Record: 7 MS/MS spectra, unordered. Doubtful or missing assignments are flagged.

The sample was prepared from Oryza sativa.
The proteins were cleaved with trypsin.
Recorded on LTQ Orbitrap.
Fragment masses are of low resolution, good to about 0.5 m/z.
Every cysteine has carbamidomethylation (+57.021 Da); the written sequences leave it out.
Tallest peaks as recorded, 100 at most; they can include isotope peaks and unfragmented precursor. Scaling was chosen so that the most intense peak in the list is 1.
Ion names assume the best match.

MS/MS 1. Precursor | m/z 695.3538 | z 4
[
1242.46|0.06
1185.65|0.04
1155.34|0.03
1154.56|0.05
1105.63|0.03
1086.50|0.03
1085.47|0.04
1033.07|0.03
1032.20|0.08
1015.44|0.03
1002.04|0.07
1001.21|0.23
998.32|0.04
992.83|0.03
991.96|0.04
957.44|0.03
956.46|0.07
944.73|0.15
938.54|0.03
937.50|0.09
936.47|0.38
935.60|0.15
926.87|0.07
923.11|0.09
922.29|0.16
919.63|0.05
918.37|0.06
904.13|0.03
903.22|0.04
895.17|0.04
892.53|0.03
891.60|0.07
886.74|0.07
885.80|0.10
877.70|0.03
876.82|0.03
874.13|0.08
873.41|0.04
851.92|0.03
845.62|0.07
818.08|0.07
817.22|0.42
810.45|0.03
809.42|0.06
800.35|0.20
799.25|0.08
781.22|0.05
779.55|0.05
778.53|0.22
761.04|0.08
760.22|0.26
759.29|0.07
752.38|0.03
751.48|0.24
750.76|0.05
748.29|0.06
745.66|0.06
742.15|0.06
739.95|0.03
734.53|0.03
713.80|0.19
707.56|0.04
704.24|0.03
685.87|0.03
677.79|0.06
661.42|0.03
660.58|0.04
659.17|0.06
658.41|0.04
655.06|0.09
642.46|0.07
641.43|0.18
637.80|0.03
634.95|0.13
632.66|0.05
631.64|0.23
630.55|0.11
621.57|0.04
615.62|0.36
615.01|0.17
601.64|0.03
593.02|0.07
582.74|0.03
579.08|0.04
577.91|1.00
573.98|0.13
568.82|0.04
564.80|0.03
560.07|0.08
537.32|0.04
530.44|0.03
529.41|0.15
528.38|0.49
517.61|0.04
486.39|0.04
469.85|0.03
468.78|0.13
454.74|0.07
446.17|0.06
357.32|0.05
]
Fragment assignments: 528.38 y4, 817.22 y14++, 936.47 b9, 751.48 y13-H2O++ or b21+++, 631.64 y11++, 1001.21 b19++, 778.53 y6, 800.35 y21+++, 713.80 b20+++, 641.43 y5, 922.29 y16++, 935.60 b18-H2O++, 944.73 b18++, 529.41 y4 iso1, 573.98 b11++, 468.78 b9++, 630.55 b12++, 937.50 b9 iso1, 799.25 b8 or b15-H2O++, 891.60 y7, 642.46 y5 iso1, 779.55 y6 iso1, 537.32 b6, 892.53 y7 iso1
Top hit: AGDHGVFDHPLLEEPSSVLHLPQQR
Probability: 0.99

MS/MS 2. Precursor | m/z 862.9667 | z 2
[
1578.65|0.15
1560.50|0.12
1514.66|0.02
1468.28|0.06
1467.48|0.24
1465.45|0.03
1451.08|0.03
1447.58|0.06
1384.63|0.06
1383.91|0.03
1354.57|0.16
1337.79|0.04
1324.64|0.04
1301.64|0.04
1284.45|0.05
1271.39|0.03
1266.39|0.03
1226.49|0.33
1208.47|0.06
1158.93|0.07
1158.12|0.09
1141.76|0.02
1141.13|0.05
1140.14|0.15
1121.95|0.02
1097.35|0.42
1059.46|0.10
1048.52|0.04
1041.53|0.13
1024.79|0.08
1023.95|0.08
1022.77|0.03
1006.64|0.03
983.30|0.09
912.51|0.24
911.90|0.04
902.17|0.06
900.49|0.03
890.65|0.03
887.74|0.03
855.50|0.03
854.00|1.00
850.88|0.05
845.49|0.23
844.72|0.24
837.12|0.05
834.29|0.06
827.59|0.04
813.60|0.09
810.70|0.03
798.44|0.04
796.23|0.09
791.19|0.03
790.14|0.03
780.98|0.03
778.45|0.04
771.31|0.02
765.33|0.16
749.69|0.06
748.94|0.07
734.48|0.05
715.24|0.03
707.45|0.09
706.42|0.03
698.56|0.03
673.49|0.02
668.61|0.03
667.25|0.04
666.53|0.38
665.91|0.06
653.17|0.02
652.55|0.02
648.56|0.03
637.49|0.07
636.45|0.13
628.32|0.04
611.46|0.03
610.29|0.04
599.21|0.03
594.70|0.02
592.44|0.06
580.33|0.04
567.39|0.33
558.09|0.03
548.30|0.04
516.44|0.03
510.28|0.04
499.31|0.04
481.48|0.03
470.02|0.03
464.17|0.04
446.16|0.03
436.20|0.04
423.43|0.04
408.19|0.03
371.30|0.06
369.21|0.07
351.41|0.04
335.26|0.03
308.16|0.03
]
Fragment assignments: 854.00 precursor-H2O++, 1097.35 y10, 666.53 y6, 567.39 y5, 1226.49 y11, 912.51 y8, 1467.48 y13, 1354.57 y12, 765.33 y7, 1578.65 b14, 1041.53 b9-H2O, 1560.50 b14-H2O, 1059.46 b9, 983.30 y9, 796.23 b7-NH3, 1447.58 b13-H2O, 371.30 b3, 1208.47 y11-H2O, 1284.45 b12-H2O, 610.29 b5-H2O, 510.28 y4, 499.31 b4, 628.32 b5
Top hit: EKLQENAFVVGSYLK
Probability: 0.99

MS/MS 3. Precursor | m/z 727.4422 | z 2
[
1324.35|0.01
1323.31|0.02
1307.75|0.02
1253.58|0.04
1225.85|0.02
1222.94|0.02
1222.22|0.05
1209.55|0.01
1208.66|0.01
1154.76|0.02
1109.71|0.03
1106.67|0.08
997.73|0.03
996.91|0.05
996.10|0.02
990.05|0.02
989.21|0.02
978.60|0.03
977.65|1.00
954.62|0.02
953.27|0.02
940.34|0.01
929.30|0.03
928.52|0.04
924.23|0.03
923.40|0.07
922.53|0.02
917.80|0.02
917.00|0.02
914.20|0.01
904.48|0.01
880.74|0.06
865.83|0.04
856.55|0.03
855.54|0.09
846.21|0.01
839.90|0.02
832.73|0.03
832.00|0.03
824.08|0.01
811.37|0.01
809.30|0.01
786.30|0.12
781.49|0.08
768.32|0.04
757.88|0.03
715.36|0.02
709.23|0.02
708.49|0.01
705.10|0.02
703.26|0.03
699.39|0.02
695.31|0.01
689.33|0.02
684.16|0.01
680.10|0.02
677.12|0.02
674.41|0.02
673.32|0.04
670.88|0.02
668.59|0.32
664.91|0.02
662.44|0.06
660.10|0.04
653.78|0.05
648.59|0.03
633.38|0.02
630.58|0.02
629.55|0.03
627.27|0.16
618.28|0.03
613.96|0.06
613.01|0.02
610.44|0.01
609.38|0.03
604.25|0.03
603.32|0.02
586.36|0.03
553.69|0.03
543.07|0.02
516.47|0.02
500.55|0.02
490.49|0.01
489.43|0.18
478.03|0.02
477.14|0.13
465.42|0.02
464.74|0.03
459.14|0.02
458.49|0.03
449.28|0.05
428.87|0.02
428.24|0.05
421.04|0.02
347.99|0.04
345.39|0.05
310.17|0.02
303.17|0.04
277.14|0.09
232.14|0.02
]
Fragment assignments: 977.65 y9, 668.59 y6, 489.43 y9++, 627.27 y11++, 477.14 b4, 786.30 b7, 855.54 a8, 781.49 y7, 1106.67 y10, 345.39 y3, 449.28 a4, 768.32 b7-H2O, 673.32 b6, 1109.71 b10, 459.14 b4-H2O, 232.14 y2, 478.03 b4 iso1, 674.41 b6 iso1
Top hit: SIFEPVLPLIIGR
Probability: 0.99

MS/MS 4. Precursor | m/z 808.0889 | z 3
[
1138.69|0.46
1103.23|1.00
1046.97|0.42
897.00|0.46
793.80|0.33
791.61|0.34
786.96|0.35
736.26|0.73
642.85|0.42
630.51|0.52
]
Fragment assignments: 1103.23 b21++, 630.51 y6, 1138.69 y10 or b22++, 897.00 b17++, 642.85 b13++, 1046.97 b20++, 791.61 y14++
Top hit: VVVGNGPAFGCILMTEFLDALAK
Probability: 0.60

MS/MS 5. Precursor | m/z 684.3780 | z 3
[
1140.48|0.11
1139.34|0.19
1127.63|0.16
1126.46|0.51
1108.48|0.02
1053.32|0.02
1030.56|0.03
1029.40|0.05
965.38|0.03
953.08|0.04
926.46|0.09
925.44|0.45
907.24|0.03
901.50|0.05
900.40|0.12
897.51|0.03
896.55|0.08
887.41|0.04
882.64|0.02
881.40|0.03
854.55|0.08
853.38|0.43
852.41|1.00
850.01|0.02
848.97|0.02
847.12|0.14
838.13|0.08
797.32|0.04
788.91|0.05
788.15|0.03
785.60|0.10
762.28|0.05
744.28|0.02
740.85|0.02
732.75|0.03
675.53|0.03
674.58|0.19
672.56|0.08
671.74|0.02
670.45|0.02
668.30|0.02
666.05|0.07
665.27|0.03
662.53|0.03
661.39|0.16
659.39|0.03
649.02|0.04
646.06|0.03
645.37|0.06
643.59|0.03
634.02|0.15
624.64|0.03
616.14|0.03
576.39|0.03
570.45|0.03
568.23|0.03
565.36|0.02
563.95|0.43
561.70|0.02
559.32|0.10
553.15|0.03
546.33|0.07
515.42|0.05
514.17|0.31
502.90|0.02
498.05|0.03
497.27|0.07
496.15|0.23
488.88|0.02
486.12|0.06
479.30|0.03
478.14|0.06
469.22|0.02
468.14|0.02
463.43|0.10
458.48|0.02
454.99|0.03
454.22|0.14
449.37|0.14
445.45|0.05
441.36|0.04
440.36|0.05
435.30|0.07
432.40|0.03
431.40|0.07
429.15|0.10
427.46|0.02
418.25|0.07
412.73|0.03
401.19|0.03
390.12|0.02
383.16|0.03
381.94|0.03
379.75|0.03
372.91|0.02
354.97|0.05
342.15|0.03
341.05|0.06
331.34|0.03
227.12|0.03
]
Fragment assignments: 1126.46 y10, 925.44 b8, 563.95 y10++, 661.39 b6, 1127.63 y10 iso1, 634.02 b11++, 847.12 b15++, 900.40 y8, 463.43 b8++, 785.60 y7, 559.32 y5, 926.46 b8 iso1, 838.13 b15-H2O++, 672.56 y6, 546.33 b5, 418.25 b4, 901.50 y8 iso1, 762.28 b7, 662.53 b6 iso1
Top hit: RGGFKDTYPEDLLTVVLK
Probability: 0.99

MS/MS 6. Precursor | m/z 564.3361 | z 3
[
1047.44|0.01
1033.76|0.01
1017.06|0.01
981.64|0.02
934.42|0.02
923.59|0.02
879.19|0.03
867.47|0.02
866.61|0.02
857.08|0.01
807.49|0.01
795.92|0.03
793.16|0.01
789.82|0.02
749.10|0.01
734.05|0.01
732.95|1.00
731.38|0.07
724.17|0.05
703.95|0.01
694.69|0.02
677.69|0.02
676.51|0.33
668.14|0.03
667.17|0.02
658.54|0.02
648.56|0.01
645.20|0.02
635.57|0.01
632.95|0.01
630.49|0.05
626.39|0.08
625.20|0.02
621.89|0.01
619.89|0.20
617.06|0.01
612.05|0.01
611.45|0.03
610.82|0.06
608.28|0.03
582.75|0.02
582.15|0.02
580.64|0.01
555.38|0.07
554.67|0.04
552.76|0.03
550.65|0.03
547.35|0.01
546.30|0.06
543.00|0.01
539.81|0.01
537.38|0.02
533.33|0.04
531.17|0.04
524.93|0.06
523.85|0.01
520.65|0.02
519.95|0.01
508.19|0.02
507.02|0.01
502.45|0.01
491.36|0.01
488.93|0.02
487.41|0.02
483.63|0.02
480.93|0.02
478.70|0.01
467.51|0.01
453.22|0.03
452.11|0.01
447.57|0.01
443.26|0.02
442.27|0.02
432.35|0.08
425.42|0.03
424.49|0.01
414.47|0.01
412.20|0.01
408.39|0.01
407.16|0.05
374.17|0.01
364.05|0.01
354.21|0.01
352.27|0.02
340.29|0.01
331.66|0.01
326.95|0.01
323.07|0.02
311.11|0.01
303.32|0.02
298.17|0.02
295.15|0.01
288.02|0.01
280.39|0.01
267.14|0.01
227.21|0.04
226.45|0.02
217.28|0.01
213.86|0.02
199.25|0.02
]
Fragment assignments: 732.95 y13++, 676.51 y12++, 619.89 y11++, 432.35 y3, 555.38 y10++, 630.49 b12++, 407.16 y7++, 227.21 b2, 531.17 y4, 453.22 b4, 199.25 a2, 303.32 y2
Top hit: LLLLEKPAPANVEQR
Probability: 0.99

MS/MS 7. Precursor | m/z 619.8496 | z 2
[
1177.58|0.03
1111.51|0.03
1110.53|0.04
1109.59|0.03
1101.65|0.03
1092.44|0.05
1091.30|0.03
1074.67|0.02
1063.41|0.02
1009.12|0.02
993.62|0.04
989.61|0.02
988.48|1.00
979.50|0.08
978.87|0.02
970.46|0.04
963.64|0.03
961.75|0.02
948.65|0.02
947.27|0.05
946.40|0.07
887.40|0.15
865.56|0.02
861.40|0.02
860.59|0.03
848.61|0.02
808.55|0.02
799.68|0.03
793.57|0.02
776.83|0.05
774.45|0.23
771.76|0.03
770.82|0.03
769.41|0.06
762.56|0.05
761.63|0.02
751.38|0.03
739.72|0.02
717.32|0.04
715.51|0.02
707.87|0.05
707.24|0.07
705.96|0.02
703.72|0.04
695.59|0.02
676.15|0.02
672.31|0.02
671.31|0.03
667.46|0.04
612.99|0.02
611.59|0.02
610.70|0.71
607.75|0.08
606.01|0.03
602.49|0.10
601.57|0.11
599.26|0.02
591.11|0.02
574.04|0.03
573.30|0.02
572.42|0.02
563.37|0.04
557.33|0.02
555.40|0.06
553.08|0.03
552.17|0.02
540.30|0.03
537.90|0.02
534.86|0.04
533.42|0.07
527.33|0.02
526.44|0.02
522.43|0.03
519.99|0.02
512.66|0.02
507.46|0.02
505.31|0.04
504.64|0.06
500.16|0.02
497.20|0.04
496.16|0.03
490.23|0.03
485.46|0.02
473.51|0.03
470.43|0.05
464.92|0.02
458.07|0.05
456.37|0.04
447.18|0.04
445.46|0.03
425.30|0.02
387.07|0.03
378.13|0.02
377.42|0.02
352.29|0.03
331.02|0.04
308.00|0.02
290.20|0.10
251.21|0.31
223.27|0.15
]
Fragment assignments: 988.48 y9, 610.70 precursor-H2O++, 251.21 b2, 774.45 y7, 223.27 a2, 887.40 y8, 979.50 b9, 769.41 b7, 470.43 y4, 970.46 y9-H2O, 717.32 y6, 1101.65 y10, 352.29 b3, 522.43 b5, 751.38 b7-H2O, 989.61 y9 iso1
Top hit: HITLGSCPIIK
Probability: 0.99